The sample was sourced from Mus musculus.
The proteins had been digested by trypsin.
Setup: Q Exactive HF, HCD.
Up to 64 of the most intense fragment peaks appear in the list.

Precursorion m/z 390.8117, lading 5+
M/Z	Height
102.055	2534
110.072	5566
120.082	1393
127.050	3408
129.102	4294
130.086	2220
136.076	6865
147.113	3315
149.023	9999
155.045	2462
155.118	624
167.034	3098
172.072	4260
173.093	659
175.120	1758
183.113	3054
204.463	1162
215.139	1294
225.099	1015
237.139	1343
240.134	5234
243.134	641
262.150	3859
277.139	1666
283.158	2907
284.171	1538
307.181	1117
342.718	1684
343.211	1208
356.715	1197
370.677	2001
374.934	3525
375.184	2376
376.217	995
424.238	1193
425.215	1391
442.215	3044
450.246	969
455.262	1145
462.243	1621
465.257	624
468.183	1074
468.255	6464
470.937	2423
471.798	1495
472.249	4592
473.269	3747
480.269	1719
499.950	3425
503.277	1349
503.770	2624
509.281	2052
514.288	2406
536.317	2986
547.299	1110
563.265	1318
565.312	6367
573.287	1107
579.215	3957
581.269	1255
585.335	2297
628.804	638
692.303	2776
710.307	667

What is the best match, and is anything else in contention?
VSRRNVLSDSRPASYSR
Conf.: 99%

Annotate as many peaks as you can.
136.076,imm(Y)
175.120,y1
262.150,y2
307.181,b5++
343.211,b3
356.715,b6++
424.238,b11+++
425.215,y3
462.243,y8++
480.269,b13+++
509.281,b14+++
514.288,b9++
563.265,y10++

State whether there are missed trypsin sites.
missed=2; after R3 and R4.